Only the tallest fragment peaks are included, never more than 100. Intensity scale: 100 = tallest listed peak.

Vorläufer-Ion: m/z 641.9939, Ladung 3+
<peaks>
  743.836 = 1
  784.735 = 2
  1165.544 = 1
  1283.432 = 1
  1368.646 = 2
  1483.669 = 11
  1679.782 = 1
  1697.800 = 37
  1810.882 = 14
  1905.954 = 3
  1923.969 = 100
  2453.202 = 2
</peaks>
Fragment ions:
1165.544 → y10-NH3
1368.646 → y12
1483.669 → y13
1679.782 → y14-H2O
1697.800 → y14
1810.882 → y15
1923.969 → prec
Potential peptides:
  IIK(hib)DGEQHEDLNEVAK	40%
  something unlisted	60%
Neutral mass: 1922.960 Da

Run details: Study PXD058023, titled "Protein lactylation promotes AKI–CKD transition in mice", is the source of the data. The sample under study is from Mus musculus. Experimental condition: material: kidney. Digestion enzyme: trypsin. Spectra were acquired on timsTOF Pro. Fragment peaks have been charge-reduced to 1+ wherever their charge could be determined.